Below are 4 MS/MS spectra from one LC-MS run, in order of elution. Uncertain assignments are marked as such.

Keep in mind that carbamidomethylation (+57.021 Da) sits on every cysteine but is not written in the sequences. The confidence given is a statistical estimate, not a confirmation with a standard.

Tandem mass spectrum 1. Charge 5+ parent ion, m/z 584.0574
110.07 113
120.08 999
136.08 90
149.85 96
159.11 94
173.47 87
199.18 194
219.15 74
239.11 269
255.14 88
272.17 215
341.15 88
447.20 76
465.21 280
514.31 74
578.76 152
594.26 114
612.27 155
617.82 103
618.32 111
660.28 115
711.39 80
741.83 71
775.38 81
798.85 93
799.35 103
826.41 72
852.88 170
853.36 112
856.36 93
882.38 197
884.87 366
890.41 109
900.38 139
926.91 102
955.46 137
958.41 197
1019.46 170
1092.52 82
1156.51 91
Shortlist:
1. HTPEFSGGSVFGDNYYHEDGGM(+15.99)K(+114.04)PR selected as M+2 - 99%
Molecular formula: C126H176N36O43S
Neutral mass: 2915.251 Da (M+2 peak)
Matched peaks:
110.07 113 imm H
120.08 999 imm F
136.08 90 imm Y
149.85 96 n/a
159.11 94 n/a
173.47 87 n/a
199.18 194 n/a
219.15 74 n/a
239.11 269 b2
255.14 88 y2-NH3
272.17 215 y2
341.15 88 b6-H2O 2+
447.20 76 b4-H2O
465.21 280 b4
514.31 74 y3
578.76 152 y9 2+
594.26 114 b5-H2O
612.27 155 b5
617.82 103 n/a
618.32 111 n/a
660.28 115 y10 2+
711.39 80 n/a
741.83 71 y11 2+
775.38 81 y6
798.85 93 y12 2+
799.35 103 y12 2+ 13C
826.41 72 y7-CH4SO
852.88 170 y14-CH4SO 2+
853.36 112 n/a
856.36 93 y13 2+
882.38 197 b9-H2O
884.87 366 y14 2+
890.41 109 y7
900.38 139 b9
926.91 102 n/a
955.46 137 y8-CH4SO
958.41 197 y15 2+
1019.46 170 y8
1092.52 82 y9-CH4SO
1156.51 91 y9

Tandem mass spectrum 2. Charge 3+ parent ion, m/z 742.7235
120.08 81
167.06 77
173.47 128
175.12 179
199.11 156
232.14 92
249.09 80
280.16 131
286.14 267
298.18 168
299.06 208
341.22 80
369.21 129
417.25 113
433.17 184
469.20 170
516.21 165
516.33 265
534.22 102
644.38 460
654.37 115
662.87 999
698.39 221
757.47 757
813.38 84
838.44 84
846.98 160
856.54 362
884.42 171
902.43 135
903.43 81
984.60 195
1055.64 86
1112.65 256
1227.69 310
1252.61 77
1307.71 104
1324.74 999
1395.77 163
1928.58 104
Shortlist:
1. DGLM(+15.99)TPTVAPN(+0.98)GAQVLQVK(+114.04)R - 90%
Molecular formula: C94H160N28O32S
Precursor mass error: +0.6 ppm
Neutral mass: 2225.149 Da
Matched peaks:
120.08 81 n/a
167.06 77 n/a
173.47 128 n/a
175.12 179 y1
199.11 156 TP internal
232.14 92 n/a
249.09 80 M(+15.99)T internal
280.16 131 PTV-H2O internal
286.14 267 b3
298.18 168 PTV internal
299.06 208 n/a
341.22 80 QVL internal
369.21 129 PTVA internal
417.25 113 y2
433.17 184 b4
469.20 170 PN(+0.98)GAQ internal
516.21 165 b5-H2O
516.33 265 y3
534.22 102 b5
644.38 460 y4
654.37 115 n/a
662.87 999 y11 2+
698.39 221 y12 2+
757.47 757 y5
813.38 84 b8-H2O
838.44 84 n/a
846.98 160 y15 2+
856.54 362 y6
884.42 171 b9-H2O
902.43 135 b9
903.43 81 n/a
984.60 195 y7
1055.64 86 y8
1112.65 256 y9
1227.69 310 y10
1252.61 77 n/a
1307.71 104 y11-NH3
1324.74 999 y11
1395.77 163 y12
1928.58 104 n/a

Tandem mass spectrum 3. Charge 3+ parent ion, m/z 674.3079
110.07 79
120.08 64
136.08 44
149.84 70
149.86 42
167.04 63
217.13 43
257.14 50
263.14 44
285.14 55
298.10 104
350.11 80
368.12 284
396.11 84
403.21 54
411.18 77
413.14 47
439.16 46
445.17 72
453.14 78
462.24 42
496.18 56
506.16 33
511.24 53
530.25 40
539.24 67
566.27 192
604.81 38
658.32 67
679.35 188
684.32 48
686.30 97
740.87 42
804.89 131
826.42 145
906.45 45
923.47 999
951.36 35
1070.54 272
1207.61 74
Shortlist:
1. GGNSN(-17.03)GALCHFPFLYNNR - 40%
2. GGN(-17.03)SNGALCHFPFLYNNR - 35%
Neutral mass: 2019.902 Da
Matched peaks (first sequence):
110.07 79 imm H
120.08 64 imm F
136.08 44 imm Y
149.84 70 n/a
149.86 42 n/a
167.04 63 n/a
217.13 43 n/a
257.14 50 HF-CO internal
263.14 44 n/a
285.14 55 HF internal
298.10 104 CH internal
350.11 80 n/a
368.12 284 n/a
396.11 84 b5-NH3
403.21 54 y3
411.18 77 LCH internal
413.14 47 b5
439.16 46 n/a
445.17 72 CHF internal
453.14 78 b6-NH3
462.24 42 y7 2+
496.18 56 n/a
506.16 33 n/a
511.24 53 n/a
530.25 40 n/a
539.24 67 n/a
566.27 192 y4
604.81 38 n/a
658.32 67 n/a
679.35 188 y5
684.32 48 y10 2+
686.30 97 n/a
740.87 42 y11 2+
804.89 131 y13 2+
826.42 145 y6
906.45 45 y7-NH3
923.47 999 y7
951.36 35 b10
1070.54 272 y8
1207.61 74 y9

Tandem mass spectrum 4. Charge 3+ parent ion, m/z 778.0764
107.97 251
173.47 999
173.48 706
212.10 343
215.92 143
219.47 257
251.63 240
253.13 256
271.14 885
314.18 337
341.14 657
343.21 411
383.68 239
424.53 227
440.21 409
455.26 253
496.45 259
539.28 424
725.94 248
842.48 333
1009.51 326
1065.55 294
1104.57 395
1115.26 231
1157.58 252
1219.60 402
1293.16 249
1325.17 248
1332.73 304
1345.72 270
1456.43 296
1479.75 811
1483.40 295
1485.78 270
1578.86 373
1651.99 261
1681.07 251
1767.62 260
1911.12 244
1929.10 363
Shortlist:
1. AK(+114.04)PNEVVFLDDFGSNLKPAR selected as M+1 - 90%
Molecular formula: C104H163N29O32
Neutral mass: 2331.207 Da (M+1 peak)
Matched peaks:
107.97 251 n/a
173.47 999 n/a
173.48 706 n/a
212.10 343 n/a
215.92 143 n/a
219.47 257 n/a
251.63 240 n/a
253.13 256 n/a
271.14 885 n/a
314.18 337 b2
341.14 657 PNE internal
343.21 411 y3
383.68 239 n/a
424.53 227 n/a
440.21 409 PNEV internal
455.26 253 n/a
496.45 259 n/a
539.28 424 PNEVV internal
725.94 248 n/a
842.48 333 y8
1009.51 326 y18 2+
1065.55 294 n/a
1104.57 395 y10
1115.26 231 n/a
1157.58 252 n/a
1219.60 402 y11
1293.16 249 n/a
1325.17 248 n/a
1332.73 304 n/a
1345.72 270 n/a
1456.43 296 n/a
1479.75 811 y13
1483.40 295 n/a
1485.78 270 n/a
1578.86 373 n/a
1651.99 261 n/a
1681.07 251 n/a
1767.62 260 n/a
1911.12 244 n/a
1929.10 363 n/a

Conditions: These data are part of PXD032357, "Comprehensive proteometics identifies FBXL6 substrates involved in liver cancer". Source organism: Mus musculus. Tissue ground in liquid nitrogen, lysed in 8 M urea with protease inhibitors and sonicated; proteins digested and ubiquitinated peptides enriched for label-free quantitative ubiquitomics on an Orbitrap Fusion. Proteins were digested with trypsin. The fragmentation method was HCD, and the measurements were made on Orbitrap Fusion.